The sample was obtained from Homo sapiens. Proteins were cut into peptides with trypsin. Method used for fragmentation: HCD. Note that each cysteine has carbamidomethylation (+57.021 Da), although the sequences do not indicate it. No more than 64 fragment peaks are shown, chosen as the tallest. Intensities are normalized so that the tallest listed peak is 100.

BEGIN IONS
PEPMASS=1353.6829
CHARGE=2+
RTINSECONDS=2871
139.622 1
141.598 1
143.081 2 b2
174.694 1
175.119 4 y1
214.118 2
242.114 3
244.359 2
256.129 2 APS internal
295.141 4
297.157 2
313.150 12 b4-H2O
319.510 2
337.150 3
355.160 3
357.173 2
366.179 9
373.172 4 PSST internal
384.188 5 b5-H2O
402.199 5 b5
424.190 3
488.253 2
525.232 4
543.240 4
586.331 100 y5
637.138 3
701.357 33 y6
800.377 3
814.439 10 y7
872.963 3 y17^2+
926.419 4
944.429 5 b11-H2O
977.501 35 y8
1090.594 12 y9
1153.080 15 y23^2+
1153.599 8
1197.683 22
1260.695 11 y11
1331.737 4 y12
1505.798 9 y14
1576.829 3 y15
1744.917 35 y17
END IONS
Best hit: AASTAPSSTSTPAASSAGLIYIDPSNLR
ID confidence: 0.90
Modifications: none; Elemental formula: C115H188N32O43; Theoretical neutral mass: 2705.3508 Da; Precursor mass error: +0.2 ppm; Bond coverage: 13 of 27; Protein match: E3 ubiquitin-protein ligase UBR5 (UBR5, O95071); Residues: 1726-1753; Organism: Homo sapiens; Neutral mass: 2705.351 Da; Order not fixed by the main ion series: S3-A5, P6-T11, P12-A13, G18-L19, P24-L27